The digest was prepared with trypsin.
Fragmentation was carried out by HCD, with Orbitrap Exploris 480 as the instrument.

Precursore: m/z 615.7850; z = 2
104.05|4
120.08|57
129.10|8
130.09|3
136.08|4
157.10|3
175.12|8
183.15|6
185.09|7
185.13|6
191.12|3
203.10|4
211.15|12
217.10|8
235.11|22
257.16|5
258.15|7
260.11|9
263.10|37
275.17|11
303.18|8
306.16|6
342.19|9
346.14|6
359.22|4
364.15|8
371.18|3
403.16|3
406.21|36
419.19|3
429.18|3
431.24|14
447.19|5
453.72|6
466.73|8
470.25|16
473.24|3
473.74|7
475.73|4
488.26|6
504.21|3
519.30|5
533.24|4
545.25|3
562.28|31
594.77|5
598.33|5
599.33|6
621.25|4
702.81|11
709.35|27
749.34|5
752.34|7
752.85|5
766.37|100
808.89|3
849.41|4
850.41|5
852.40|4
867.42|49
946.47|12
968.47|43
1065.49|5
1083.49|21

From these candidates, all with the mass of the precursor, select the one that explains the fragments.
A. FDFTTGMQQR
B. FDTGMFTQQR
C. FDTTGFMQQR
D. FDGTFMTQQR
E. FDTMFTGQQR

Answer: C, FDTTGFMQQR.

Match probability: 99%
Fragment ions:
y2 303.18
y3 431.24
y4 562.28
y5 709.35
y6 766.37
y7 867.42
y8 968.47
y9 1083.49
b2 263.10
b3 364.15
y4-NH3 545.25
y6-NH3 749.34
y7-H2O 849.41
y8-H2O++ 475.73
y9-H2O 1065.49
y9-H2O++ 533.24
b3-H2O 346.14
b4-H2O 447.19
b5-H2O 504.21
a2 235.11
int(TT-H2O) 185.09
int(TT) 203.10
int(MQ) 260.11
Imm-M 104.05
Imm-F 120.08